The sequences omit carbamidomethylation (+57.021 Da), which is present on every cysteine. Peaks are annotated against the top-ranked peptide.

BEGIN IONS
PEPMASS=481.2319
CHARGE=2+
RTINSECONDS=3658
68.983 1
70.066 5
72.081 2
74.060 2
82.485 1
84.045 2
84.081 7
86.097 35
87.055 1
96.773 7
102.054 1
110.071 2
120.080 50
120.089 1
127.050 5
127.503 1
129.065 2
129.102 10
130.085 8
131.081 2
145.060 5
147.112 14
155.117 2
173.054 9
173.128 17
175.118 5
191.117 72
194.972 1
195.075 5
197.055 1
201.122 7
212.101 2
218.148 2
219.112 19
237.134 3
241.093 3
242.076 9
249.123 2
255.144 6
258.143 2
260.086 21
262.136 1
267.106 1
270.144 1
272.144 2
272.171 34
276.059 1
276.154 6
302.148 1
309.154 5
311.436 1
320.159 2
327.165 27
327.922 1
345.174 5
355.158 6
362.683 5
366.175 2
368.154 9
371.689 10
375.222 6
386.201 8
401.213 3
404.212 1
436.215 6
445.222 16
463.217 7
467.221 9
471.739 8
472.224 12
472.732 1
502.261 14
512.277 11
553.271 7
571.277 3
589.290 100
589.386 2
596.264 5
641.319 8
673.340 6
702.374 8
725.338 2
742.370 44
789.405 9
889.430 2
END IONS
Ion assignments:
175.118,y1 +R
272.171,y2 +P
401.213,y3 +E
502.261,y4 +T
589.290,y5 +S
702.374,y6 +I
789.405,y7 +S
173.054,b2 +GD
260.086,b3 +S
255.144,y2-NH3
571.277,y5-H2O
386.201,y7-H2O²⁺
242.076,b3-H2O
355.158,b4-H2O
145.060,a2
472.224,p-H2O²⁺
70.066,imm. P
74.060,imm. T
84.045,imm. E-H2O
86.097,imm. L/I
102.054,imm. E
Proposed sequence: GDSISTEPR
Conf.: almost certain
Elemental formula: C38H64N12O17 | Monoisotopic mass: 960.4512 Da | Intensity explained: 38% | Bonds covered: 7 of 8 | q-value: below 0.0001 | Observed mass: 960.449 Da

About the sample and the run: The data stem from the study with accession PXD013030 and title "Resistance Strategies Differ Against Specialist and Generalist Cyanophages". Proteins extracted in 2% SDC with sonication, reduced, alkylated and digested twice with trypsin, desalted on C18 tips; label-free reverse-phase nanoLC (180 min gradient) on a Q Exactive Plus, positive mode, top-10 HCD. Experimental condition: organism: Synechococcus; treatment: cyanophage infection. The proteins had been digested by trypsin. Tandem mass spectra were obtained by HCD.